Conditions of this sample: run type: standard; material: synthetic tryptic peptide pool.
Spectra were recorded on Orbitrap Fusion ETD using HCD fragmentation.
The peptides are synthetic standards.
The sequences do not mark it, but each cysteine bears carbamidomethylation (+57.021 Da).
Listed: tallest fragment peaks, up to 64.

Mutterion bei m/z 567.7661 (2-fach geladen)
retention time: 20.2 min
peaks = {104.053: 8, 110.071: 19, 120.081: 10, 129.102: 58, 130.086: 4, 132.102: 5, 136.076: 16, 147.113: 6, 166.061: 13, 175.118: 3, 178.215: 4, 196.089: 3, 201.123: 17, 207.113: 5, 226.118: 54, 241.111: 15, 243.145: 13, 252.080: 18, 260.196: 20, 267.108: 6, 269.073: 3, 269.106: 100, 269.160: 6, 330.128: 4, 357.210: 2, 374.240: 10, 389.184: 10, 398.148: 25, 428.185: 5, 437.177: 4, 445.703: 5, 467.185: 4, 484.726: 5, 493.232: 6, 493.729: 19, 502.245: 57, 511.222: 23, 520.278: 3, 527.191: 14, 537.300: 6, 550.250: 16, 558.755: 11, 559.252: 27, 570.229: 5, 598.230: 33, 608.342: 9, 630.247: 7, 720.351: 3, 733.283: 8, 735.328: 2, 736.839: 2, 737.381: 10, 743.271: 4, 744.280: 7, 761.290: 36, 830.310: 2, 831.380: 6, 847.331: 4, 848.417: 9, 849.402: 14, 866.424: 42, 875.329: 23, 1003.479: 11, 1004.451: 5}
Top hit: MHEEAYNKL (very strong, 99%)
Mods: none | Chemical formula: C49H75N13O16S | Observed mass: 1133.518 Da
Peak identities: 104.053 immonium M; 110.071 immonium H; 132.102 y1+; 136.076 immonium Y; 241.111 a2+; 243.145 int. NK; 260.196 y2+; 267.108 int. HE; 269.106 b2+; 330.128 int. EEA; 357.210 y3-NH3+; 374.240 y3+; 398.148 b3+; 467.185 int. HEEA; 493.729 y8-NH3++; 502.245 y8++; 520.278 y4-NH3+; 527.191 b4+; 537.300 y4+; 558.755 parent-H2O++; 559.252 parent-NH3++; 570.229 a5+; 598.230 b5+; 608.342 y5+; 720.351 y6-NH3+; 737.381 y6+; 761.290 b6+; 847.331 a7+; 848.417 y7-H2O+; 849.402 y7-NH3+; 866.424 y7+; 875.329 b7+; 1003.479 y8+